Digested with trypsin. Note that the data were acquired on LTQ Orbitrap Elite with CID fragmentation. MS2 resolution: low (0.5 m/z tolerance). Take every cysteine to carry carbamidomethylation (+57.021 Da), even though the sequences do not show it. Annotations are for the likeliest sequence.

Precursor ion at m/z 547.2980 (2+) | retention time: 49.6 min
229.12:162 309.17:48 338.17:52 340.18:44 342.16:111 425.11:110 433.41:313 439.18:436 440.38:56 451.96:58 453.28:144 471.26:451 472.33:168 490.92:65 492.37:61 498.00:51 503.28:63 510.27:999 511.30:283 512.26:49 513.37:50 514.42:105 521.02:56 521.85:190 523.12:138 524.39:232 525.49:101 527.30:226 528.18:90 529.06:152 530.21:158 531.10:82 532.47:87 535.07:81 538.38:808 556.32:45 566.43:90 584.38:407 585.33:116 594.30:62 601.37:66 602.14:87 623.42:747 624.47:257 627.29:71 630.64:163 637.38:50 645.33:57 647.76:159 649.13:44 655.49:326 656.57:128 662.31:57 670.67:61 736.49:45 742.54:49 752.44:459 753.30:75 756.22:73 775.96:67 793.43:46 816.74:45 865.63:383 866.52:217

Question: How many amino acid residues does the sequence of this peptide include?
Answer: 9 residues in total.

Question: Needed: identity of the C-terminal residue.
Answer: Arginine, written R.

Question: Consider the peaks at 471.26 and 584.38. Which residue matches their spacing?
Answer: Subtraction gives 113.12, which matches the residue mass of leucine or isoleucine (L/I) (113.08).

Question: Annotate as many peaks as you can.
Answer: y4 at 510.27; y5 at 623.42; y6 at 736.49; y7 at 865.63; y7^2 at 433.41; y8^2 at 490.92; b2 at 229.12; b4 at 471.26; b5 at 584.38; y4-18 at 492.37; b3-18 at 340.18; b4-18 at 453.28; b5-18 at 566.43; a5 at 556.32; precursor-18^2 at 538.38; b4 M+1 at 472.33; y4 M+1 at 511.30; b5 M+1 at 585.33; y5 M+1 at 624.47; y7 M+1 at 866.52

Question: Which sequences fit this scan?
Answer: IDEIIFSTR [0.99]

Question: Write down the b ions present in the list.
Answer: b2, b4 and b5.

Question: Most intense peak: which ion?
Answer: The m/z 510.27 peak is y4, meaning the last 4 residues (FSTR), charge 1+.

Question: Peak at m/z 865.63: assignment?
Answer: m/z: 865.63 | Ion: y7 | Description: the last 7 residues (EIIFSTR), charge 1+

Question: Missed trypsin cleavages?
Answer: Missed sites: 0.